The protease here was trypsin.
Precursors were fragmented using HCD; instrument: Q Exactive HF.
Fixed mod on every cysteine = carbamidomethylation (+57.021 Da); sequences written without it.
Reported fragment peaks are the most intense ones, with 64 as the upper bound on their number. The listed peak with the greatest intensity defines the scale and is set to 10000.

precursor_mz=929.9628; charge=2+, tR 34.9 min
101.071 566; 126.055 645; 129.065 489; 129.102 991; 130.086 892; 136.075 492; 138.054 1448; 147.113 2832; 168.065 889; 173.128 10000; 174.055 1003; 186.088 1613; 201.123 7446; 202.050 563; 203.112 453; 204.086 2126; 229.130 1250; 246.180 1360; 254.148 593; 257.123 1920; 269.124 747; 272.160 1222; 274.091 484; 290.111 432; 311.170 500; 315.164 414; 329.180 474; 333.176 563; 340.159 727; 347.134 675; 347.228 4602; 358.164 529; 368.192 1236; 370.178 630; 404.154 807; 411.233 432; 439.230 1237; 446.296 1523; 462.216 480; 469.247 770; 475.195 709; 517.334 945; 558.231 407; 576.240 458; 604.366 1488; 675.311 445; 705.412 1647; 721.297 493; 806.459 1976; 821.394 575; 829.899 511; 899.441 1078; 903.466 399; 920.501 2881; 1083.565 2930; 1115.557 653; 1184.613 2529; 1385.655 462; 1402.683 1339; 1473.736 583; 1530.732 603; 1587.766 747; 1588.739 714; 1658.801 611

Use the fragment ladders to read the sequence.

The neutral mass calculated from the precursor m/z 929.9628 and charge 2+ is 1857.911 Da.

y series | from C-terminus | start H2O + H+ (19.018):
y1 147.113: +128.095 = K
y2 246.180: +99.067 = V
y3 347.228: +101.048 = T
y4 446.296: +99.068 = V
y5 517.334: +71.038 = A
y6 604.366: +87.032 = S
y7 705.412: +101.046 = T
y8 806.459: +101.047 = T
y9 920.501: +114.042 = N
y10 1083.565: +163.064 = Y
y11 1184.613: +101.048 = T
y 1402.683: +218.070 = possibly A + M(+15.99), or M + S
y 1530.732: +128.049 = possibly Q, or A + G
y 1587.766: +57.034 = G
y 1658.801: +71.035 = A
Delta (MH+ - last y): 200.12 = possibly L/I + S, or T + V

b series, read from the N-terminus, beginning at a proton (1.007):
b2 201.123: +200.116 = possibly L/I + S, or T + V
b3 272.160: +71.037 = A
b4 329.180: +57.020 = G
b 675.311: +346.131 = residues left unassigned

Combined: <gap 200.116>AG<gap 128.049><gap 218.070>TYNTTSAVTVK. These steps give only the mass of each gap.

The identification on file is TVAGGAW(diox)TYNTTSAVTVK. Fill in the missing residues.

TV accounts for the 200.116 gap (calc. 200.116).
GA accounts for the 128.049 gap (calc. 128.059).
W(diox) accounts for the 218.070 gap (calc. 218.069).
Peptide mass: 1857.911 Da (calculated).

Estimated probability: 90%
Peak assignments:
| m/z | ion |
|---|---|
| 101.07 | internal-AG-CO |
| 129.07 | internal-AG |
| 129.10 | y1-H2O+ |
| 130.09 | y1-NH3+ |
| 136.08 | immonium Y |
| 147.11 | y1+ |
| 173.13 | a2+ |
| 186.09 | internal-AGG |
| 201.12 | b2+ |
| 246.18 | y2+ |
| 254.15 | b3-H2O+ |
| 257.12 | internal-AGGA |
| 272.16 | b3+ |
| 290.11 | internal-AW(diox) |
| 311.17 | b4-H2O+ |
| 329.18 | b4+ |
| 347.13 | internal-GAW(diox) |
| 347.23 | y3+ |
| 368.19 | b5-H2O+ |
| 404.15 | internal-GGAW(diox) |
| 439.23 | b6-H2O+ |
| 446.30 | y4+ |
| 517.33 | y5+ |
| 604.37 | y6+ |
| 675.31 | b7+ |
| 705.41 | y7+ |
| 806.46 | y8+ |
| 821.39 | y16-NH3++ |
| 829.90 | y16++ |
| 920.50 | y9+ |
| 1083.57 | y10+ |
| 1184.61 | y11+ |
| 1385.66 | y12-NH3+ |
| 1402.68 | y12+ |
| 1530.73 | y14+ |
| 1587.77 | y15+ |
| 1658.80 | y16+ |